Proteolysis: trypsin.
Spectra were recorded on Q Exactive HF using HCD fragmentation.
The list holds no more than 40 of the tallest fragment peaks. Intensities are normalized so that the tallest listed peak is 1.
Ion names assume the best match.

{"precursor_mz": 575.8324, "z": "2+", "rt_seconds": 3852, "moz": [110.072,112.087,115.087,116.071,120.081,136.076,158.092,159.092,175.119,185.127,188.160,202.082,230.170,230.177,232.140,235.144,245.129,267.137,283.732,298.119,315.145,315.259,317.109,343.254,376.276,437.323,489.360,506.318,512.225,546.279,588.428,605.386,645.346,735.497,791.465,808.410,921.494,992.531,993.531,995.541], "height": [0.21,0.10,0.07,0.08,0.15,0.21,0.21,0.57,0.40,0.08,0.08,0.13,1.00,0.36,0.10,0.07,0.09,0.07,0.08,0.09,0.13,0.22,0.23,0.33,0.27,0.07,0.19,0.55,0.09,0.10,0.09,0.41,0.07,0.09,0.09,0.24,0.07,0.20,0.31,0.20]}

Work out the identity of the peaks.
y(1) = 175.119 | y(2) = 232.140 | y(4) = 546.279 | y(5) = 645.346 | y(6) = 808.410 | b(1) = 343.254 | b(2) = 506.318 | b(3) = 605.386 | b(4) = 791.465 | y(1)-17 = 158.092 | a(1) = 315.259 | int(WQ) = 315.145 | imm. R-17 = 112.087 | imm. Y = 136.076 | imm. W = 159.092 | tag ion = 230.170

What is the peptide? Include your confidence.
(tmt)-IYVWQGR, secure

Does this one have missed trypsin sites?
None.

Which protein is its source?
Villin-like protein (VILL, O15195), residues 293 to 299.

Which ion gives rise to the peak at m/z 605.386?
It is b(3) at m/z 605.386: the first 3 residues (IYV), charge 1+.